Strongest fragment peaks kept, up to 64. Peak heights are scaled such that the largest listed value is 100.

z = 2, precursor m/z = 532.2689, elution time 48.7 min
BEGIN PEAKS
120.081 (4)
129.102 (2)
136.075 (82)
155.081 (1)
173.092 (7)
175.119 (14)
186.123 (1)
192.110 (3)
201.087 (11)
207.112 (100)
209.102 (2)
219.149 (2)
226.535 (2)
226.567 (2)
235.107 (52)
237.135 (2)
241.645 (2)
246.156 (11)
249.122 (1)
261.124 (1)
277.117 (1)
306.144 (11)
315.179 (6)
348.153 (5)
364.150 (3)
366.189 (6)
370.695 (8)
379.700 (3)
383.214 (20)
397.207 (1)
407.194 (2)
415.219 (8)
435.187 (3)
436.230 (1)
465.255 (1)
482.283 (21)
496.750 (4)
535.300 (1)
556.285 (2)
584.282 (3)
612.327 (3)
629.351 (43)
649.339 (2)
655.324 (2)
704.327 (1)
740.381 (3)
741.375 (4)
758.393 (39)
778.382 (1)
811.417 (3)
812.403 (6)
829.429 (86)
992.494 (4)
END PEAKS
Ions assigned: 175.119 [y1] | 246.156 [y2] | 383.214 [y3] | 482.283 [y4] | 241.645 [y4^2] | 629.351 [y5] | 315.179 [y5^2] | 758.393 [y6] | 379.700 [y6^2] | 829.429 [y7] | 415.219 [y7^2] | 992.494 [y8] | 496.750 [y8^2] | 235.107 [b2] | 306.144 [b3] | 435.187 [b4] | 366.189 [y3-17] | 465.255 [y4-17] | 612.327 [y5-17] | 740.381 [y6-18] | 370.695 [y6-18^2] | 811.417 [y7-18] | 812.403 [y7-17] | 207.112 [a2] | 407.194 [a4] | 173.092 [AE-28 internal] | 201.087 [AE internal] | 209.102 [HA internal] | 237.135 [VH internal] | 249.122 [EF-28 internal] | 277.117 [EF internal] | 348.153 [AEF internal] | 364.150 [YAE internal] | 120.081 [imm. F] | 136.075 [imm. Y]
ID: AYAEFVHAR [99%]
Formula: C49H70N14O13
Calculated monoisotopic mass: 1062.5247 Da
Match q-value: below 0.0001
Taxon: Fervidobacterium pennivorans
Neutral mass: 1062.523 Da
Order taken from the database: none

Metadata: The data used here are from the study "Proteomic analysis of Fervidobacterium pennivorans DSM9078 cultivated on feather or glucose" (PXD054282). The specimen is from Fervidobacterium pennivorans DSM 9078. Proteins were digested with trypsin. These spectra were measured on Orbitrap Exploris 480.